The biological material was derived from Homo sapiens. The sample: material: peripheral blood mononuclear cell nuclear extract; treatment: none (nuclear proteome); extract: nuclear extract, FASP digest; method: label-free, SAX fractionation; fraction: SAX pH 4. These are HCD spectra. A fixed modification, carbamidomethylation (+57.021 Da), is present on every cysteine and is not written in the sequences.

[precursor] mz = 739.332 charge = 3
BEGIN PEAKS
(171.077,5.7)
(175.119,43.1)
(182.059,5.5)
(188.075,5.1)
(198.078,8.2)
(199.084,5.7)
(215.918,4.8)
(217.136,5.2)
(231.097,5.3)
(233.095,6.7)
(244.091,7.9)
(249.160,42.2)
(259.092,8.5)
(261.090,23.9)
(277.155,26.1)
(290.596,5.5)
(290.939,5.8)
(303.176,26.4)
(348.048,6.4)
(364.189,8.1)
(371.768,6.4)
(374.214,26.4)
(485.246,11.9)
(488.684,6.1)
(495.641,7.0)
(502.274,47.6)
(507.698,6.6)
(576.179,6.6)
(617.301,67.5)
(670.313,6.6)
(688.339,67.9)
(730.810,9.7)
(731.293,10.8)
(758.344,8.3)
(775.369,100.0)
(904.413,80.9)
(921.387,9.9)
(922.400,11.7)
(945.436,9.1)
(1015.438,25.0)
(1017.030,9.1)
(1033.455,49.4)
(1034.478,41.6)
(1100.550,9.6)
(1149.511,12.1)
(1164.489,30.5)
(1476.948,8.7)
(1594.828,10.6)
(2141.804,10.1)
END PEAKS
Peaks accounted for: 175.119 y1, 303.176 y2, 374.214 y3, 502.274 y4, 617.301 y5, 688.339 y6, 775.369 y7, 904.413 y8, 1033.455 y9, 1164.489 y10, 277.155 b2, 364.189 b3, 485.246 y4-NH3, 758.344 y7-NH3, 1015.438 y9-H2O, 921.387 b9-H2O, 1034.478 b10-H2O, 249.160 a2, 231.097 int EE-CO, 233.095 int ME-CO, 244.091 int DQ, 259.092 int EE, 261.090 int ME
Peptide: LYSSADQSSLMEESADQAQR (very high)
Theoretical neutral mass: 2214.9699 Da
Intensity explained: 79%
Protein match: Dynamin-2 (DNM2, P50570)
Location: 699-718
Organism: Homo sapiens
Measured neutral mass: 2214.974 Da
Order not fixed by the main ion series: L1-Y2, S4-L10